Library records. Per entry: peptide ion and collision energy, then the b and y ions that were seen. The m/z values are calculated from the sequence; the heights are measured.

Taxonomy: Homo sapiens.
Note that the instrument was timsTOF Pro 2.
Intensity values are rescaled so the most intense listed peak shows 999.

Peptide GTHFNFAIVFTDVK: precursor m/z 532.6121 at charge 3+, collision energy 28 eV
296.135 554 b3
354.700 581 y6^2
361.208 417 y3
443.204 291 b4
462.256 478 y4
520.295 239 y9^2
557.247 422 b5
577.316 460 y10^2
609.324 999 y5
650.850 277 y11^2
704.315 324 b6
708.393 624 y6
775.352 619 b7
821.477 718 y7
888.436 244 b8
892.514 42 y8
987.505 385 b9

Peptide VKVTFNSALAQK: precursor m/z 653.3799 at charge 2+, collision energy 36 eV
228.171 663 b2
275.171 488 y2
327.239 884 b3
459.293 999 y4
731.405 785 y7
847.467 153 b8
878.473 526 y8
960.551 175 b9
979.521 618 y9
1078.589 328 y10

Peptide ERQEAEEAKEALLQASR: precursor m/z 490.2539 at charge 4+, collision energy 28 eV
262.151 719 y2
333.188 706 y3
414.210 380 b3
461.247 453 y4
508.298 999 y9^2
536.257 766 b9^2
543.252 406 b4
543.817 460 y10^2
574.331 486 y5
600.778 733 b10^2
614.289 626 b5
636.297 706 b11^2
687.415 719 y6
692.839 599 b12^2
743.332 180 b6
749.381 533 b13^2
758.452 559 y7
872.374 533 b7
887.495 599 y8
943.412 440 b8
1015.589 160 y9
1071.506 440 b9
1544.792 60 y14

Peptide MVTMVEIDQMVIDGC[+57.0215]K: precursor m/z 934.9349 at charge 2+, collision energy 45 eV
307.143 441 y2
332.164 871 b3
364.165 709 y3
463.204 999 b4
479.192 737 y4
562.273 748 b5
592.276 943 y5
691.315 307 b6
691.344 921 y6
804.399 296 b7
822.385 262 y7
919.426 184 b8
950.443 246 y8
1047.485 290 b9
1065.470 586 y9
1178.525 312 b10
1178.554 296 y10
1277.594 430 b11
1307.597 380 y11
1390.678 346 b12
1406.665 262 y12
1505.705 480 b13
1537.706 524 y13
1638.754 603 y14

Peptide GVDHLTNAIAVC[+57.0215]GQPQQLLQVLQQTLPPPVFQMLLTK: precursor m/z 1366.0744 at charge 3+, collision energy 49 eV
248.160 819 y2
635.865 574 y11^2
733.428 388 y6
737.358 430 b7
880.496 170 y7
921.479 999 b9
992.516 106 b10
1072.549 399 b20^2
1091.584 457 b11
1178.626 537 b22^2
1242.655 335 b23^2
1270.723 292 y11
1306.684 468 b24^2
1330.764 96 y23^2
1413.750 468 b26^2
1484.854 330 y13

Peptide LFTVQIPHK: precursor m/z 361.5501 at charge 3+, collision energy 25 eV
284.172 747 y2
361.221 999 y6^2
381.224 708 y3
494.309 677 y4
622.367 873 y5
721.436 559 y6
822.483 299 y7

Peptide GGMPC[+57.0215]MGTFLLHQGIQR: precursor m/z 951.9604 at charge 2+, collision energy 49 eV
473.283 694 y4
503.174 326 b5
601.342 978 y5
634.215 936 b6
738.401 652 y6
792.284 421 b8
851.485 999 y7
939.352 599 b9
964.569 925 y8
1052.436 683 b10
1111.637 442 y9
1212.685 579 y10
1269.706 536 y11
1302.579 105 b12
1400.747 662 y12
1430.638 988 b13
1560.777 231 y13
1657.830 189 y14